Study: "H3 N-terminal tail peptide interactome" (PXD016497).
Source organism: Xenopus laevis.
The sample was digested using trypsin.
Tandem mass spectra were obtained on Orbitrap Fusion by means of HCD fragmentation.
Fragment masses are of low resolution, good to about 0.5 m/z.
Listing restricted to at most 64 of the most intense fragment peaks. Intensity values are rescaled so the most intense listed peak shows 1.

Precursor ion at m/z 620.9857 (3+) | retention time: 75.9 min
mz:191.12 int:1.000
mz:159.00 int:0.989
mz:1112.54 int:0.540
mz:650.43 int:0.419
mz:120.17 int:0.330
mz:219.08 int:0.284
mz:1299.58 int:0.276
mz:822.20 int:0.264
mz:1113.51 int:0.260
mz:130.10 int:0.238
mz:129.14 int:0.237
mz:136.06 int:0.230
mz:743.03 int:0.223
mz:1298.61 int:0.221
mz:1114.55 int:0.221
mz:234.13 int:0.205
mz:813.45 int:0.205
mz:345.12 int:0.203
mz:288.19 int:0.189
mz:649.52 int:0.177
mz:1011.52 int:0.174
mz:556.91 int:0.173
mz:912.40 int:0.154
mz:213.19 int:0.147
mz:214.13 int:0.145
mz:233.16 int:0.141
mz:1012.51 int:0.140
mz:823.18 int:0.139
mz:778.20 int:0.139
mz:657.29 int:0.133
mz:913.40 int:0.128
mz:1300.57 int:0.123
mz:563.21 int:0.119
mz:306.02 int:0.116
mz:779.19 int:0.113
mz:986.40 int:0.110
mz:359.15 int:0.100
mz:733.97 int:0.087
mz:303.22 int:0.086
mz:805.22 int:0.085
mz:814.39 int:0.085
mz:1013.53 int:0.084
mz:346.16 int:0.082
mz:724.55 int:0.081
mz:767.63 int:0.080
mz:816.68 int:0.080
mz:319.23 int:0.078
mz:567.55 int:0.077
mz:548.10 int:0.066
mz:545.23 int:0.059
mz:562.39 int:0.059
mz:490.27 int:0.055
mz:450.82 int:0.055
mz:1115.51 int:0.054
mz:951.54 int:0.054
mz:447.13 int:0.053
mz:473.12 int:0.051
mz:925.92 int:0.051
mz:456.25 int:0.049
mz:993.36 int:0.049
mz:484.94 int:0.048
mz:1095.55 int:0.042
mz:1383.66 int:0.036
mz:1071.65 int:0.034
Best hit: AFSAWWTVVRPYYSK
Chance of being right: 0.99
Modified residues: none | Monoisotopic mass: 1859.9359 Da | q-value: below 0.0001 | Measured neutral mass: 1859.935 Da | Order taken from the database: A1-F2, P11-Y13, S14-K15
Labelled peaks: 120.17 -> imm. F; 129.14 -> y1-H2O+; 130.10 -> y1-NH3+; 136.06 -> imm. Y; 159.00 -> imm. W; 191.12 -> a2+; 219.08 -> b2+; 234.13 -> y2+; 288.19 -> b3-H2O+; 306.02 -> b3+; 359.15 -> b4-H2O+; 545.23 -> b5-H2O+; 556.91 -> y9++; 563.21 -> b5+; 657.29 -> y5+; 733.97 -> y11-H2O++; 743.03 -> y11++; 778.20 -> y12++; 813.45 -> y6+; 822.20 -> y13++; 912.40 -> y7+; 1011.52 -> y8+; 1012.51 -> y8+ isotope; 1095.55 -> y9-NH3+; 1112.54 -> y9+; 1113.51 -> y9+ isotope; 1298.61 -> y10+